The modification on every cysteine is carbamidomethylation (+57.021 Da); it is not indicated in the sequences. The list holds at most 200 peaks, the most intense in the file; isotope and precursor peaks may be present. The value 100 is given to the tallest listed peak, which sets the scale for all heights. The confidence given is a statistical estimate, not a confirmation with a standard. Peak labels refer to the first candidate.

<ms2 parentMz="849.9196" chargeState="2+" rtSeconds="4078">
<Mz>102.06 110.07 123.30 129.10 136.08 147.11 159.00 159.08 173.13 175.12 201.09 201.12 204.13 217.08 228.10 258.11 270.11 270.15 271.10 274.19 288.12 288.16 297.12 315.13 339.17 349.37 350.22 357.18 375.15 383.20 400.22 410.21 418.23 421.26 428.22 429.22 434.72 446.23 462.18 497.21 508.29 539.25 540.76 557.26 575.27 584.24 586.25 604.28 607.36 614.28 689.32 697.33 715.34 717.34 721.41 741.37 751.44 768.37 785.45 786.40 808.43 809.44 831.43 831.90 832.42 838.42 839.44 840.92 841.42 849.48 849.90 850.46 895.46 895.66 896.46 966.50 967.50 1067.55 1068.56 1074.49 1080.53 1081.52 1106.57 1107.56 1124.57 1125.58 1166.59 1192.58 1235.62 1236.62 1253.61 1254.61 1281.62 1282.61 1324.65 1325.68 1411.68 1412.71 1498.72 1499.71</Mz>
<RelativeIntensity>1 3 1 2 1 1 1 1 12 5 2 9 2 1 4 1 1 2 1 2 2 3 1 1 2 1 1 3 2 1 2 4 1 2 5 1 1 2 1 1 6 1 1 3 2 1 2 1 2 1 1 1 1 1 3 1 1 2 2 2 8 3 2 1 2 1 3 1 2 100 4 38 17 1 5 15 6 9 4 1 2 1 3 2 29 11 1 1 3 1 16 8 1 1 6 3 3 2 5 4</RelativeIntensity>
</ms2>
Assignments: 175.12 -> y_1, 274.19 -> y_2, 421.26 -> y_3, 508.29 -> y_4, 607.36 -> y_5, 721.41 -> y_6, 808.43 -> y_7, 895.46 -> y_8, 966.50 -> y_9, 1067.55 -> y_10, 1124.57 -> y_11, 1253.61 -> y_12, 1324.65 -> y_13, 1411.68 -> y_14, 1498.72 -> y_15, 201.12 -> b_2, 288.16 -> b_3, 446.23 -> b_5, 575.27 -> b_6, 1106.57 -> y_11-H2O, 1107.56 -> y_11-NH3, 1235.62 -> y_12-H2O, 697.33 -> y_14-H2O++, 270.15 -> b_3-H2O, 357.18 -> b_4-H2O, 428.22 -> b_5-H2O, 557.26 -> b_6-H2O, 614.28 -> b_7-H2O, 715.34 -> b_8-H2O, 1074.49 -> b_12-H2O, 173.13 -> a_2, 418.23 -> a_5, 840.92 -> precursor-H2O++, 159.08 -> int SA, 201.09 -> int AE, 258.11 -> int AEG, 288.12 -> int SAE, 375.15 -> int SSAE, 102.06 -> imm(E), 429.22 -> b_5-H2O 13C, 809.44 -> y_7 13C, 841.42 -> precursor-H2O++ 13C, 896.46 -> y_8 13C, 967.50 -> y_9 13C, 1068.56 -> y_10 13C, 1125.58 -> y_11 13C, 1236.62 -> y_12-H2O 13C, 1254.61 -> y_12 13C, 1499.71 -> y_15 13C
Possible peptides: {"SISSAEGTASSNVSFVR": "99%"}
Formula: C70H115N21O28
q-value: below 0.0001
Protein match: Cobaltochelatase subunit CobN (cobN, Q1MFF4)
Position in protein: 227-243
Species: Rhizobium johnstonii

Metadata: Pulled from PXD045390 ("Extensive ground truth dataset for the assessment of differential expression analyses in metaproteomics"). For digestion, trypsin was used. Tandem mass spectra were obtained on Orbitrap Exploris 480 by means of HCD fragmentation.